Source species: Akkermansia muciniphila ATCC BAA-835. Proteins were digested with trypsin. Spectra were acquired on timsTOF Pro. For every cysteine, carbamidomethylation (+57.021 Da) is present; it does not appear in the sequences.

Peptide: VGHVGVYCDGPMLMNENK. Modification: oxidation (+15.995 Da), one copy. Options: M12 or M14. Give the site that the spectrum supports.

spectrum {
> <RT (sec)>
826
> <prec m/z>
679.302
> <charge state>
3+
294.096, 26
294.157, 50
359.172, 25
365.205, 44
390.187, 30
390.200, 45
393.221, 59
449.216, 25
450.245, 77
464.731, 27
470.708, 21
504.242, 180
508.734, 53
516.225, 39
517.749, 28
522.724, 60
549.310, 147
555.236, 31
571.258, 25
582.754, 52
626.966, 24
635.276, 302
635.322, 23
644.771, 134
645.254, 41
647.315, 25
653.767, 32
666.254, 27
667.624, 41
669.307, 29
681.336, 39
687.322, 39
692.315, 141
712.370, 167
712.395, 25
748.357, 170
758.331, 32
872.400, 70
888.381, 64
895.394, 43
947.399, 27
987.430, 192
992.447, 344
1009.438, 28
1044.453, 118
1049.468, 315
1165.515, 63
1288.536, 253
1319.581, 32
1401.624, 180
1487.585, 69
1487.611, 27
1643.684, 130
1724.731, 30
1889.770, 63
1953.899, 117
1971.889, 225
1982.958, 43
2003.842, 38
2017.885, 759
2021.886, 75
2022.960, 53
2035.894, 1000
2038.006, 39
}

The site is M12, and the peptide is written VGHVGVYCDGPM[+15.9949]LMNENK. Agreement with y5 at 635.276, b12 at 1288.536 and b13 at 1401.624 is found for M12 but not for M14.

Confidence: 99%
Labelled peaks:
390.200  y3 +ENK
504.242  y4 +N
635.276  y5 +M
748.357  y6 +L
895.394  y7 +M[+15.9949]
992.447  y8 +P
1049.468  y9 +G
582.754  y10^2+ +D
1487.585  y12 +YC
1643.684  y14 +GV
294.157  b3 +VGH
393.221  b4 +V
450.245  b5 +G
549.310  b6 +V
712.370  b7 +Y
872.400  b8 +C
987.430  b9 +D
1044.453  b10 +G
522.724  b10^2+
571.258  b11^2+ +P
1288.536  b12 +M[+15.9949]
644.771  b12^2+
1401.624  b13 +L
888.381  b16^2+ +MNE
1889.770  b17 +N
516.225  y9-18^2+
653.767  y11-18^2+
1724.731  y15-18
692.315  b13-18^2+
2035.894  parent
359.172  LMN internal